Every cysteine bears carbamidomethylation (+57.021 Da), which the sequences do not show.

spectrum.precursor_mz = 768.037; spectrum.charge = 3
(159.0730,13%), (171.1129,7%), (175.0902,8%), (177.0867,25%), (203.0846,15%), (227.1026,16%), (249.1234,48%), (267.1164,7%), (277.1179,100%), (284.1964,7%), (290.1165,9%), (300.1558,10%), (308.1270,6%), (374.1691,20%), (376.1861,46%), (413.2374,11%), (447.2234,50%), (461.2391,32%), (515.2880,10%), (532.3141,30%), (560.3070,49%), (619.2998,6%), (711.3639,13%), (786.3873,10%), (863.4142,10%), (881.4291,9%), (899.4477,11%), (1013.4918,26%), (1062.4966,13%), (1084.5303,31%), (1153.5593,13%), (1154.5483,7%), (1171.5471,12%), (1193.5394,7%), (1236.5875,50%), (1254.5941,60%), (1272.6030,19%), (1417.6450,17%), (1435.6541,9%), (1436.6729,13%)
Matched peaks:
y2	177.0867
y3	308.1270
y19++	1013.4918
b2	277.1179
b3	376.1861
b4	447.2234
b5	560.3070
y3-H2O	290.1165
a2	249.1234
a5	532.3141
int VA	171.1129
int MA-CO	175.0902
int MA	203.0846
int PE	227.1026
int VAL	284.1964
int EVA	300.1558
int PEF	374.1691
int EVAL	413.2374
What it could be: {"FEVALPEFPKEGIDASTYMAS": "high"}
PTMs: none; Share of listed intensity explained: 56%; Backbone bonds with an ion: 6 of 20; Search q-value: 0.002; Protein: ATP-dependent RNA helicase SUB2 (SMACR_05233, A0A8S8ZT97); Order taken from the database: F1-E2, P6-Y18, A20-S21

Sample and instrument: The sample was prepared from Sordaria macrospora. Recorded for this sample: strain: R19027 (wild type); genotype: wild type; genome: PRJNA391581; material: mycelium; time: 7 days; medium: BMM liquid medium; method: trypsin digestion, pH 8. Digestion was done with trypsin.